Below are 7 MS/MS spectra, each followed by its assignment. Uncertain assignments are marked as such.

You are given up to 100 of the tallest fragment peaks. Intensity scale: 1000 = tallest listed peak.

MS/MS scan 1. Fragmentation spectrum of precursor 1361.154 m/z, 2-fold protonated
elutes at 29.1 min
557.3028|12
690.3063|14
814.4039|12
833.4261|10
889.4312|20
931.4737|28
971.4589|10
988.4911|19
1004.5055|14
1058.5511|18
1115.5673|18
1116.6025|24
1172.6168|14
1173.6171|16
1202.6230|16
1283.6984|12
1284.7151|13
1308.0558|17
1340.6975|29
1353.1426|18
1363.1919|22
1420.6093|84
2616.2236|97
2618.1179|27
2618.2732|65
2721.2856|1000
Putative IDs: {"VSTTENSLVALSVPAE[+57.0215]DDTC[+57.0215]NSQVK": "doubtful", "VSTTENSLVALSVPAEDD[+57.0215]TC[+57.0215]NSQVK": "doubtful", "VSTTENSLVALSVPAED[+57.0215]DTC[+57.0215]NSQVK": "doubtful", "[+57.0215]-VSTTENSLVALSVPAEDDTC[+57.0215]NSQVK": "doubtful"}
The site of the modification is ambiguous.
Ion assignments (top candidate):
* 557.3028 = y5-18
* 814.4039 = b8-18
* 931.4737 = b9
* 1202.6230 = b12
* 1283.6984 = b13-18
* 1420.6093 = y12
* 2721.2856 = precursor

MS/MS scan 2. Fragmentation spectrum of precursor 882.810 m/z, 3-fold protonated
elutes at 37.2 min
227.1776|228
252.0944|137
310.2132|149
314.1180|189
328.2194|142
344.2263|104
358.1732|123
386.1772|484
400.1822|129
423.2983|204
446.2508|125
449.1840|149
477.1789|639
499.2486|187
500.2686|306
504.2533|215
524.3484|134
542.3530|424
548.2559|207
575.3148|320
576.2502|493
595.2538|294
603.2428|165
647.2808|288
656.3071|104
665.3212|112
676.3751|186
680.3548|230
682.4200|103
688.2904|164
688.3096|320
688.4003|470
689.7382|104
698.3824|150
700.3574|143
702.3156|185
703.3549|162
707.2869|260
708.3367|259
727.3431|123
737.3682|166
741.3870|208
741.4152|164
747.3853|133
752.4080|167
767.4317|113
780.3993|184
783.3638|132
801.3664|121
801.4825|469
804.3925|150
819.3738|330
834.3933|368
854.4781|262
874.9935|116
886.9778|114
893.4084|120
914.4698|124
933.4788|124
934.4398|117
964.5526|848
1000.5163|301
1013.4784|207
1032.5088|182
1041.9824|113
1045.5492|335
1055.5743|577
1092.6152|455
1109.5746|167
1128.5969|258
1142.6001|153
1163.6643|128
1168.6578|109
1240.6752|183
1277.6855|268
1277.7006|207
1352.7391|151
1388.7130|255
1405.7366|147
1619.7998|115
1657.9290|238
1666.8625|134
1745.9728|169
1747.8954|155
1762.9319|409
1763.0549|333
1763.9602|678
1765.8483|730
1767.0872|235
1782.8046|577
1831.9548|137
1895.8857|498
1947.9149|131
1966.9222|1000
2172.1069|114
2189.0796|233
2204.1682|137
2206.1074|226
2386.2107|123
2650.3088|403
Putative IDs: {"IITITGTQD[+57.0215]QIQNAQYLLQNSVK": "leaning"}
Ion assignments:
* 227.1776 = b2
* 310.2132 = b3-18
* 328.2194 = b3
* 423.2983 = b4-18
* 524.3484 = b5-18
* 542.3530 = b5
* 575.3148 = y5
* 682.4200 = b7-18
* 688.4003 = y6
* 801.4825 = y7
* 964.5526 = y8
* 1000.5163 = b9
* 1092.6152 = y9
* 1128.5969 = b10
* 1163.6643 = y10
* 1277.6855 = y11
* 1388.7130 = y12-17
* 1405.7366 = y12
* 2189.0796 = y19-17
* 2206.1074 = y19

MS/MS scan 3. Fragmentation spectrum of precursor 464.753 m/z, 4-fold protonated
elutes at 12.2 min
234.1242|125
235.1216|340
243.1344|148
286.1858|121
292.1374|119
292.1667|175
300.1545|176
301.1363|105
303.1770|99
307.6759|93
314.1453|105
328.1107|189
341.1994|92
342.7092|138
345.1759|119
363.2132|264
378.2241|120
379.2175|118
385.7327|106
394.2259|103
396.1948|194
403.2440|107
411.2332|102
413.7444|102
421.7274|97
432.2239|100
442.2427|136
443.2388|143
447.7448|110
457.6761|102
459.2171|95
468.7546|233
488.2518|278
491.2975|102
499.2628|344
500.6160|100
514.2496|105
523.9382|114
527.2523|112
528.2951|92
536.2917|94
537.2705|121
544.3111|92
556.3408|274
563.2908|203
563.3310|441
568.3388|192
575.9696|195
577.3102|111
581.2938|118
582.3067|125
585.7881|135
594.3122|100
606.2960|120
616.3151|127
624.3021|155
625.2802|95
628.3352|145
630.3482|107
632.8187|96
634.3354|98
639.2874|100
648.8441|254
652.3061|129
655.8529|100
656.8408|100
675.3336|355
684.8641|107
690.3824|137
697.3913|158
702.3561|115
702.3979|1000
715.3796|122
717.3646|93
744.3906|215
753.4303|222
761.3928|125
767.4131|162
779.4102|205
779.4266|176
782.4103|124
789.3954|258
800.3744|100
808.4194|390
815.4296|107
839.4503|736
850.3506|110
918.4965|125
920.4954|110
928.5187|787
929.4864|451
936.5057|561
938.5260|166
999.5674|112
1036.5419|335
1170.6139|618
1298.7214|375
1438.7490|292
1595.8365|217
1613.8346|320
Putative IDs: {"LEDTVKPHPHFLTH[+57.0215]K": "leaning"}
Ion assignments:
* 243.1344 = b2
* 341.1994 = y2
* 363.2132 = internal KPH
* 442.2427 = y3
* 459.2171 = b4
* 468.7546 = y7(2+)
* 577.3102 = y9-17(2+)
* 690.3824 = y11-18(2+)
* 702.3979 = y5
* 839.4503 = y6
* 918.4965 = y7-18
* 920.4954 = b8
* 936.5057 = y7
* 1170.6139 = y9
* 1298.7214 = y10
* 1595.8365 = y13-18
* 1613.8346 = y13

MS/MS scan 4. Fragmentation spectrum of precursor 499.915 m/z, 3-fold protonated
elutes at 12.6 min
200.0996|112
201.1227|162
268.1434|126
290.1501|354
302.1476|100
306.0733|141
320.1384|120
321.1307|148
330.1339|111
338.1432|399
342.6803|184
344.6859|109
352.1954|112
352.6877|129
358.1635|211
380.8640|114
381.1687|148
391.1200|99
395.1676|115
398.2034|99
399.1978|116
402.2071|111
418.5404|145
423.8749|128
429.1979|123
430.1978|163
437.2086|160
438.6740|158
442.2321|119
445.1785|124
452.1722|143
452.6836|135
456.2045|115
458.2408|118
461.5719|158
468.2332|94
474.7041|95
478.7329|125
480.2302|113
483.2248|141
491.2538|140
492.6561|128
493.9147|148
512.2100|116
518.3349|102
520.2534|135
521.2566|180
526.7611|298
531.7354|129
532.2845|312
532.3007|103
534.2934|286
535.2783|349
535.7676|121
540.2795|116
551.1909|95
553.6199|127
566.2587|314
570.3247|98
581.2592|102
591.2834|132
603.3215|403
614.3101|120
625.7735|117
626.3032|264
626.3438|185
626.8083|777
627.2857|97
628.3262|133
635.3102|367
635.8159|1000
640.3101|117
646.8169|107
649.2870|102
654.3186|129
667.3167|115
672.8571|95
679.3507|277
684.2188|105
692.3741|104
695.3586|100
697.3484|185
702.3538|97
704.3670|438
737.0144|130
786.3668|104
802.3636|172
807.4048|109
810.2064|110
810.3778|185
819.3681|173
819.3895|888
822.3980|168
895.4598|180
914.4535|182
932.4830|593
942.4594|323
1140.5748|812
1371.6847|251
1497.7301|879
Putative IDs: {"DLEAHIDTANKN[+0.9840]R": "leaning", "DLEAHIDTAN[+0.9840]KNR": "doubtful"}
The site of the modification is ambiguous.
Taxon: Mus musculus
Ion assignments (top candidate):
* 201.1227 = a2
* 290.1501 = y2
* 352.6877 = y6(2+)
* 358.1635 = b3
* 380.8640 = y10(3+)
* 423.8749 = y11(3+)
* 429.1979 = b4
* 461.5719 = y12(3+)
* 493.9147 = precursor-18(3+)
* 526.7611 = y9-17(2+)
* 532.2845 = y4
* 535.2783 = y9(2+)
* 566.2587 = b5
* 603.3215 = y5
* 626.3032 = y11-18(2+)
* 626.8083 = y11-17(2+)
* 635.3102 = y11(2+)
* 679.3507 = b6
* 704.3670 = y6
* 802.3636 = y7-17
* 819.3895 = y7
* 914.4535 = y8-18
* 932.4830 = y8
* 1140.5748 = y10
* 1497.7301 = precursor

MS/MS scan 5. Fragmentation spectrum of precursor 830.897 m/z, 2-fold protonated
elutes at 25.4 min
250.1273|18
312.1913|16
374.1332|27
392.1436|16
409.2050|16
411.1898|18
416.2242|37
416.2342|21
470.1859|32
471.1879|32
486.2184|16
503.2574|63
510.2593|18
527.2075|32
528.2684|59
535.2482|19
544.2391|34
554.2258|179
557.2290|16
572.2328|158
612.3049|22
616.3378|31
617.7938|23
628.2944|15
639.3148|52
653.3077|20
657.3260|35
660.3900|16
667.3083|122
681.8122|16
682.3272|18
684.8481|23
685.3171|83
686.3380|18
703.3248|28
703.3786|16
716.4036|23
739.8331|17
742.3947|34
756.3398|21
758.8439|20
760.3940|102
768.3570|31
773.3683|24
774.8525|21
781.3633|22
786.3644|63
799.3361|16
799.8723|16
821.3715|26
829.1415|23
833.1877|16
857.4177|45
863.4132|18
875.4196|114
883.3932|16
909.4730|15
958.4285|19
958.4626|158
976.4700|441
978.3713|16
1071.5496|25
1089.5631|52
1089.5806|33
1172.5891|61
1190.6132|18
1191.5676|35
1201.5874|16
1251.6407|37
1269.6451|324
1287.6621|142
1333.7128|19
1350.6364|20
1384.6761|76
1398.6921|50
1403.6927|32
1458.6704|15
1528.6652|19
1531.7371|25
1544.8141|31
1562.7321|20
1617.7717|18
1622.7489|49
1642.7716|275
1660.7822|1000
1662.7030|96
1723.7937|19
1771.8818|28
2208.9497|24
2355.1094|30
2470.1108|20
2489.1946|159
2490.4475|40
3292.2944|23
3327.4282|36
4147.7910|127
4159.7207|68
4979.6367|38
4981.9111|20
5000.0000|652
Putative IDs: {"EFDPT[-18.0106]ITDGSLSGPSR": "fairly confident"}
Chemical formula: C71H109N19O27; Monoisotopic mass: 1659.7740 Da; Taxon: Mus musculus
Ion assignments:
* 374.1332 = b3-18
* 392.1436 = b3
* 409.2050 = internal DPT[-18.0106]I
* 416.2242 = y4
* 471.1879 = b4-18
* 503.2574 = y5
* 510.2593 = internal PT[-18.0106]ITD
* 544.2391 = a5
* 554.2258 = b5-18
* 572.2328 = b5
* 616.3378 = y6
* 657.3260 = a6
* 667.3083 = b6-18
* 685.3171 = b6
* 686.3380 = y7-17
* 703.3786 = y7
* 760.3940 = y8
* 768.3570 = b7-18
* 786.3644 = b7
* 857.4177 = y9-18
* 875.4196 = y9
* 883.3932 = b8-18
* 958.4626 = y10-18
* 976.4700 = y10
* 1071.5496 = y11-18
* 1089.5631 = y11
* 1172.5891 = y12
* 1251.6407 = y13-18
* 1269.6451 = y13
* 1384.6761 = y14
* 1531.7371 = y15
* 1660.7822 = precursor

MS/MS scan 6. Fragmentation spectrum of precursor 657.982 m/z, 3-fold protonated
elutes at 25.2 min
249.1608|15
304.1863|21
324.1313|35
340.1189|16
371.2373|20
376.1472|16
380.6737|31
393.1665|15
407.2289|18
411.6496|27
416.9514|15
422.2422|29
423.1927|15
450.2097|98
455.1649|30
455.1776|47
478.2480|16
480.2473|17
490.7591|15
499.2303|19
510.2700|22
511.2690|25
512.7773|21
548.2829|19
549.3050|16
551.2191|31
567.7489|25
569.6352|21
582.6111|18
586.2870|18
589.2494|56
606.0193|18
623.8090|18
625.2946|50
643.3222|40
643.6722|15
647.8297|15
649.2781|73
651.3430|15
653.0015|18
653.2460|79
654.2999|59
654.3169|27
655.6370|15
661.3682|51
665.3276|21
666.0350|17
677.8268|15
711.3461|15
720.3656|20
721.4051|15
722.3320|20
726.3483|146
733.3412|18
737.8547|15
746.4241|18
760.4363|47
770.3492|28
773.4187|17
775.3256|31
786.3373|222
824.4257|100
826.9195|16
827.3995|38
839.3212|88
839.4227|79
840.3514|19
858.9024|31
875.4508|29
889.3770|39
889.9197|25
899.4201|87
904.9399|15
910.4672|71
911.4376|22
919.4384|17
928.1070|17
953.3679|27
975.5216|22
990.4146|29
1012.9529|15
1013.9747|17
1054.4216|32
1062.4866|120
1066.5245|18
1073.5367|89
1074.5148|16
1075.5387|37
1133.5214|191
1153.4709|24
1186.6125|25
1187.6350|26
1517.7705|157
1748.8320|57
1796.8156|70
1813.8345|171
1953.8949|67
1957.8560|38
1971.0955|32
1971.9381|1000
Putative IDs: {"[+57.0215]-HEMPPHIYAITDTAYR": "tentative", "H[+57.0215]EMPPHIYAITDTAYR": "doubtful", "HE[+57.0215]MPPHIYAITDTAYR": "doubtful"}
The site of the modification is ambiguous.
Ion assignments (top candidate):
* 324.1313 = b2
* 450.2097 = b7(2+)
* 510.2700 = y4
* 511.2690 = internal PHIY
* 623.8090 = b10(2+)
* 625.2946 = y5
* 649.2781 = b5
* 665.3276 = b11-18(2+)
* 726.3483 = y6
* 786.3373 = b6
* 839.4227 = y7
* 899.4201 = b7
* 910.4672 = y8
* 1062.4866 = b8
* 1073.5367 = y9
* 1133.5214 = b9
* 1186.6125 = y10
* 1517.7705 = y13
* 1971.9381 = precursor

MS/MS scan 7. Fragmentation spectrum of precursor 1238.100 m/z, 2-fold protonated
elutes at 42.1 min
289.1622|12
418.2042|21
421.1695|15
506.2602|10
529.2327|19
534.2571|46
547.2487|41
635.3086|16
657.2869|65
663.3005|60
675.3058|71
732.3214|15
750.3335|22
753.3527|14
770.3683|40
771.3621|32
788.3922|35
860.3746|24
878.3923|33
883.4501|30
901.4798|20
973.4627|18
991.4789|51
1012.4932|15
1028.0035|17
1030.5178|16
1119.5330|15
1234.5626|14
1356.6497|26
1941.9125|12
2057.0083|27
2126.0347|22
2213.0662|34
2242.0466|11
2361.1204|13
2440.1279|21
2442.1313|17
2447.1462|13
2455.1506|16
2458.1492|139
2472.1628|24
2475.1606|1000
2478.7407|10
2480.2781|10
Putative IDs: {"DFSALESQLQDT[-18.0106]QELLQEENR": "leaning"}
Ion assignments:
* 289.1622 = y2
* 418.2042 = y3
* 421.1695 = b4
* 506.2602 = a5
* 529.2327 = y4-18
* 534.2571 = b5
* 547.2487 = y4
* 635.3086 = a6
* 663.3005 = b6
* 675.3058 = y5
* 732.3214 = b7-18
* 750.3335 = b7
* 771.3621 = y6-17
* 788.3922 = y6
* 860.3746 = b8-18
* 878.3923 = b8
* 901.4798 = y7
* 973.4627 = b9-18
* 991.4789 = b9
* 1028.0035 = y17(2+)
* 1030.5178 = y8
* 1119.5330 = b10
* 1234.5626 = b11
* 1356.6497 = y11
* 1941.9125 = y16
* 2126.0347 = y18
* 2213.0662 = y19
* 2475.1606 = precursor

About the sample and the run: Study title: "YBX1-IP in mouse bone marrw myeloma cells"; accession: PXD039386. The sample under study is from Mus musculus. Conditions of this sample: material: bone marrow myeloma cells; treatment: immunoprecipitation with anti-YBX1 antibody; extract: YBX1 immunoprecipitate, in-gel trypsin digest. Enzyme used for proteolysis: trypsin. Note that the data were acquired on Q Exactive HF with CID fragmentation.